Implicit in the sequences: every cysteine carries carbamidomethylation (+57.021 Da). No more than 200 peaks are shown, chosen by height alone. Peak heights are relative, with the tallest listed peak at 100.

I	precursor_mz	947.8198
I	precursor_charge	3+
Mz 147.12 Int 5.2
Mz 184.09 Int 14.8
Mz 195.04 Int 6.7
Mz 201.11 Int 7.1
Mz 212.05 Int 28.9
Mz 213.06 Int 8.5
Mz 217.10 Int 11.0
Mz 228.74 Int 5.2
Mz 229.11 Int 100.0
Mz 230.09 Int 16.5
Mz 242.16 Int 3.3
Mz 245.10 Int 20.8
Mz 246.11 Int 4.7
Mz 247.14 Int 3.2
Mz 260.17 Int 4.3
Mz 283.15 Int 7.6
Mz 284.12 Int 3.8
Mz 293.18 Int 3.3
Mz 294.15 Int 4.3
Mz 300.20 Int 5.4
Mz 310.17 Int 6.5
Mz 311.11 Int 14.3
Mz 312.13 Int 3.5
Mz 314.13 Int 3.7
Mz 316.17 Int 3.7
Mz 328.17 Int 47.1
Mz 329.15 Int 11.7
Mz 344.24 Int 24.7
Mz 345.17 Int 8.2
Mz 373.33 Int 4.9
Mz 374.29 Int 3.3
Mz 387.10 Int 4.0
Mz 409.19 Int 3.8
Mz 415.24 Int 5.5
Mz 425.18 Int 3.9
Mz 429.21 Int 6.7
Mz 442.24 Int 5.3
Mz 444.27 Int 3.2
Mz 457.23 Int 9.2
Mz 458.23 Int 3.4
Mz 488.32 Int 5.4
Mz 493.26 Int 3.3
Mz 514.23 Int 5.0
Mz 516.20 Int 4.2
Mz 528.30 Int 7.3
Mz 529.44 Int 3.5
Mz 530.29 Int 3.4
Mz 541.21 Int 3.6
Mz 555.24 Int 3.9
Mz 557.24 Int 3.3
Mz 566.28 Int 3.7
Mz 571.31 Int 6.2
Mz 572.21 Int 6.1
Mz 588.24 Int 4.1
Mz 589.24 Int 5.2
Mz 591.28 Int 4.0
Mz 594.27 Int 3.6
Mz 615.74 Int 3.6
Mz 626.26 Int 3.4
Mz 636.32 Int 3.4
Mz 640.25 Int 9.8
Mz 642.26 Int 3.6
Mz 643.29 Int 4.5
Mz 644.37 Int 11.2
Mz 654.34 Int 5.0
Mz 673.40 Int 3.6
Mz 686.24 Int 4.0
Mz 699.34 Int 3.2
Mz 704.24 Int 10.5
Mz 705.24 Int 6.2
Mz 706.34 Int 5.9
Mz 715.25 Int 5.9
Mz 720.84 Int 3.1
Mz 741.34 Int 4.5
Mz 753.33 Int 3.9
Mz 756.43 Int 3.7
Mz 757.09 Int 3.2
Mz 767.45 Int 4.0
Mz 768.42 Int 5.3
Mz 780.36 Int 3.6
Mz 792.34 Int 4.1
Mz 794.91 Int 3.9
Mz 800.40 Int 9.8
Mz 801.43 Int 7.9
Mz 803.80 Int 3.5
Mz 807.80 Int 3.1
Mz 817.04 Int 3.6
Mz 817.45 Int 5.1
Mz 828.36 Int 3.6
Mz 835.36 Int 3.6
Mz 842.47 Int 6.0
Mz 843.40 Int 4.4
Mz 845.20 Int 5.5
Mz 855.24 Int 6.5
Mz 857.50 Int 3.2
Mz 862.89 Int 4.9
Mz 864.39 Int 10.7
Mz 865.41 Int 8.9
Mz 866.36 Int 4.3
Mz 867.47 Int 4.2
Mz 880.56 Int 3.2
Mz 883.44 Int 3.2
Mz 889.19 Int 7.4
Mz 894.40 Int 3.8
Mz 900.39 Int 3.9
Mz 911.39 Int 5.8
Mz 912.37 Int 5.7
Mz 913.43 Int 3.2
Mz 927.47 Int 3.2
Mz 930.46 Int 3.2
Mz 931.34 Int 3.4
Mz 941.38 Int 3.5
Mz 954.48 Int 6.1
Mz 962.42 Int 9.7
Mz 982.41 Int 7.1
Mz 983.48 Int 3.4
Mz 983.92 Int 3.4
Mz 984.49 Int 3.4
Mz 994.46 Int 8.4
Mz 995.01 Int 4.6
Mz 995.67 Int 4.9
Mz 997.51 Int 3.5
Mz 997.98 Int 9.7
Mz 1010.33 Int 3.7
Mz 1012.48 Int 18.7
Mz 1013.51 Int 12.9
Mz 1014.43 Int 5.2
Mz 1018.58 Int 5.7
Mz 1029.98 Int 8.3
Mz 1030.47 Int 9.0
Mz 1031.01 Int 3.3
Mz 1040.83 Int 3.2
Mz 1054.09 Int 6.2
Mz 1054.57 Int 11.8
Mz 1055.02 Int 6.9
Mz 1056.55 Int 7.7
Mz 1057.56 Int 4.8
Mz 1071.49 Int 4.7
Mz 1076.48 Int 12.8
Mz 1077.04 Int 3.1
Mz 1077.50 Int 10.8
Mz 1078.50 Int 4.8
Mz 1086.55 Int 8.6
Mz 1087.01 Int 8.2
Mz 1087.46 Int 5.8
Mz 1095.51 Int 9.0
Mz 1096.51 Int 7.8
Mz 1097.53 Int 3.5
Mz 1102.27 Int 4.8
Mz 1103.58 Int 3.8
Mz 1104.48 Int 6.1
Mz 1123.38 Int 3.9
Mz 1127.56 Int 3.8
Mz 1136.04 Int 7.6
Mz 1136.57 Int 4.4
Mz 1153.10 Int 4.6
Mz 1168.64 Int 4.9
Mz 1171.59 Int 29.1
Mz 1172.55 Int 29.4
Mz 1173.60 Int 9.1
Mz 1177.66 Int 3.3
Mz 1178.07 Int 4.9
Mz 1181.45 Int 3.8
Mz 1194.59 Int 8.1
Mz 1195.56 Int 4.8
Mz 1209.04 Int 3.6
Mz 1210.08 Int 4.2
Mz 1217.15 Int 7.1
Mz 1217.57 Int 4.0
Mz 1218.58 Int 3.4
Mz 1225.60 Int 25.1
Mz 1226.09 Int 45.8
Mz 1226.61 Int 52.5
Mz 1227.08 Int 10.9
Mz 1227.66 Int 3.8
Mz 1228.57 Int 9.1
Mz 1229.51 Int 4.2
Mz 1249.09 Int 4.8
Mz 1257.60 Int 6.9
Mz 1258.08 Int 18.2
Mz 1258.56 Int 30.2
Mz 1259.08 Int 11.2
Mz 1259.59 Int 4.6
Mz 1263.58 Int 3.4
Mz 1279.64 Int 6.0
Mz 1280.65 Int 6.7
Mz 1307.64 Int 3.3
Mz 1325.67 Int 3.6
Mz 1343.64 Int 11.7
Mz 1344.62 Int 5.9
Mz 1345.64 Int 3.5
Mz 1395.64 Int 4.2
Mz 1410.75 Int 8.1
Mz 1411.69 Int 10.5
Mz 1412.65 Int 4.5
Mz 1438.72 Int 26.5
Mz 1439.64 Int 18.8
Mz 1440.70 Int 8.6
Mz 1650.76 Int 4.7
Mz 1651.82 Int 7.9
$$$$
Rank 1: NNVPFVLAGSIRDDGPLPDTQM[+15.9949]DLIK [firm]
Modified residues: oxidation on M22
Error: -0.1 ppm
Bond coverage: 13 of 25
Source protein: ornithine cyclodeaminase (Tery_4659, Q10VU6)
Organism: Trichodesmium erythraeum
Order taken from the database: F5-V6, G9-D14, G15-L17, P18-D19, T20-M22
Explained peaks: 147.12 y1 | 212.05 b2-NH3 | 229.11 b2 | 260.17 y2 | 311.11 b3-NH3 | 328.17 b3 | 373.33 y3 | 425.18 b4 | 488.32 y4 | 864.39 y7 | 962.42 y8-NH3 | 994.46 y18²⁺ | 1029.98 y19²⁺ | 1076.48 y9 | 1086.55 y20²⁺ | 1171.59 y10-H2O | 1172.55 y10-NH3 | 1173.60 y10-NH3 13C | 1226.09 b23-H2O²⁺ | 1258.08 y23²⁺ | 1343.64 y12 | 1344.62 y12 13C

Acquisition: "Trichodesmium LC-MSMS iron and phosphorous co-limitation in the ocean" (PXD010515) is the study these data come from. This one is from Trichodesmium erythraeum IMS101. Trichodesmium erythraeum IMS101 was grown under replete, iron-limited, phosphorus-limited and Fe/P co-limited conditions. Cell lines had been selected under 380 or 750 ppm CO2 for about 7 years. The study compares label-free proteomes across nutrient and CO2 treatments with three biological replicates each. Sample conditions: strain: IMS101. The protease here was trypsin. Instrument: Orbitrap Fusion. Fragments were measured at unit resolution, so match them within 0.5 m/z.